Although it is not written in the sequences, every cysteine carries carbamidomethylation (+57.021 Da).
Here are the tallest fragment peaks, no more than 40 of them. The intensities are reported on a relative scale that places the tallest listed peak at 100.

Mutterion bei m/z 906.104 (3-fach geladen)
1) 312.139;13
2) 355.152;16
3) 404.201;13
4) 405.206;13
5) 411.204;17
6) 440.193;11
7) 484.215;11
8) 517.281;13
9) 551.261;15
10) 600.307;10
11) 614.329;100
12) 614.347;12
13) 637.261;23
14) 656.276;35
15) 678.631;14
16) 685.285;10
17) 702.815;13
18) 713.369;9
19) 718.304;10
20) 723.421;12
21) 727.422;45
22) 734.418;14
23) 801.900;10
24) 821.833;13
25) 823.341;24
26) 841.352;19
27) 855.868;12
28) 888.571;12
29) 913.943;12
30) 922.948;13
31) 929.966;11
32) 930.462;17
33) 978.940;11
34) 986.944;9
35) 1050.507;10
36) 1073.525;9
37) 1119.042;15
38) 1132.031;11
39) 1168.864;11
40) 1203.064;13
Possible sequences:
1. CPVVDTWWQTETGNAMLIPLPCK (0.90)
PTMs: only the fixed ones
Molecular formula: C121H186N30O35S3
Theoretical neutral mass: 2715.2859 Da
Share of listed intensity explained: 33%
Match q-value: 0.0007
From protein: Acetyl-coenzyme A synthetase (CHLRE_07g353450v5, A8JFR9)
Organism: Chlamydomonas reinhardtii
Annotation: 404.201 y3; 517.281 y4; 614.329 y5; 713.369 y13-H2O++; 727.422 y6; 929.966 y16++; 930.462 y16++ isotope; 1073.525 y18++

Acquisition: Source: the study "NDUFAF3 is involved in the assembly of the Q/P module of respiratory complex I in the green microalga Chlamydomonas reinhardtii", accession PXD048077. Organism: Chlamydomonas reinhardtii. Purified mitochondria lysed in DDM/Triton buffer; FLAG or Protein G (anti-TYKY) immunoprecipitation; eluates reduced, alkylated, trypsin digested; nanoElute 2 on Aurora C18 column, 70 min gradient, TIMS-TOF Pro 2, DDA. Experimental condition: material: purified mitochondria; extract: immunoprecipitation eluate. The proteins had been digested by trypsin. For these measurements the instrument was Q Exactive.